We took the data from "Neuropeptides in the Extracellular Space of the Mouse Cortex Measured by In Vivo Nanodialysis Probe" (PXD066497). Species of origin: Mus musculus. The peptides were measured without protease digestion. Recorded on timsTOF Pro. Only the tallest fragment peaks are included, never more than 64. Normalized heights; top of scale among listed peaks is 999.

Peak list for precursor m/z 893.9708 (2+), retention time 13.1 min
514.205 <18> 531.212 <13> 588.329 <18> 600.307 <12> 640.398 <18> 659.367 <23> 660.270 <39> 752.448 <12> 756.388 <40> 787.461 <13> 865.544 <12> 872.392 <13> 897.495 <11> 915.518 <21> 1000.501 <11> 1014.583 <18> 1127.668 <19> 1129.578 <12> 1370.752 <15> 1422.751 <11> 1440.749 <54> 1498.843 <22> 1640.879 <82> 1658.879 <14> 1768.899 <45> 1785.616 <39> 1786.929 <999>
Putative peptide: [Acetyl]-MDKNELVQKAKLAEQ
ID confidence: 0.99
Modified residues: acetylation on the N-terminus; Monoisotopic mass: 1785.9295 Da; Precursor error: -1.4 ppm; Measured neutral mass: 1785.927 Da; Stretches of unproven order: M1-D2, K11-Q15
Explained peaks:
514.205 <18>(n/a) 531.212 <13>(b4) 588.329 <18>(y5) 600.307 <12>(b10 2+) 640.398 <18>(n/a) 659.367 <23>(y6) 660.270 <39>(n/a) 752.448 <12>(n/a) 756.388 <40>(n/a) 787.461 <13>(y7) 865.544 <12>(n/a) 872.392 <13>(n/a) 897.495 <11>(n/a) 915.518 <21>(y8) 1000.501 <11>(n/a) 1014.583 <18>(y9) 1127.668 <19>(y10) 1129.578 <12>(n/a) 1370.752 <15>(y12) 1422.751 <11>(b12-H2O) 1440.749 <54>(n/a) 1498.843 <22>(y13) 1640.879 <82>(n/a) 1658.879 <14>(n/a) 1768.899 <45>(n/a) 1785.616 <39>(n/a) 1786.929 <999>(parent)